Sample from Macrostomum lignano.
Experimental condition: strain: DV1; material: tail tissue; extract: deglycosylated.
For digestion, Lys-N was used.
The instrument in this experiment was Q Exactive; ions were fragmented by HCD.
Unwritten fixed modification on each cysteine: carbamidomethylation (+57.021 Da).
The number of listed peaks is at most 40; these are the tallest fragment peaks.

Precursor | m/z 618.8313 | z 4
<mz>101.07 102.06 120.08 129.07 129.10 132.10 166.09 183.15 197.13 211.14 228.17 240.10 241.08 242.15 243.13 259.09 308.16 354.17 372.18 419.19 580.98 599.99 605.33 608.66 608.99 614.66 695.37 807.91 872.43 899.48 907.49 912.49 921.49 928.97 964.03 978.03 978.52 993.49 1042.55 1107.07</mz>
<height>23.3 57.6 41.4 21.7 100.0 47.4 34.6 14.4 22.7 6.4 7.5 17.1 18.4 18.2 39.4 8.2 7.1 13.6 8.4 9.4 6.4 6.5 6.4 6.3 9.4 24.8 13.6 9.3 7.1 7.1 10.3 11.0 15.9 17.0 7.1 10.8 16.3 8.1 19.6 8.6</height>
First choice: KVLETRSIADEERVNTLEEQL, probability 90%
Molecular formula: C104H178N30O39; Precursor error: +3.8 ppm; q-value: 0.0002; Neutral mass: 2471.296 Da; Residues whose order the peaks leave open: K1-V2, L3-N15
Peak assignments:
  102.06 immonium E
  132.10 y(1)
  243.13 y(2)-17
  614.66 b(16)^3
  101.07 immonium Q
  1042.55 b(18)^2
  242.15 y(2)-18
  921.49 b(16)^2
  695.37 b(18)^3
  912.49 b(16)-18^2
  978.03 b(17)^2
  1107.07 b(19)^2
  372.18 y(3)-17
  993.49 y(17)-17^2
  228.17 b(2)
  211.14 b(2)-17
  580.98 b(15)^3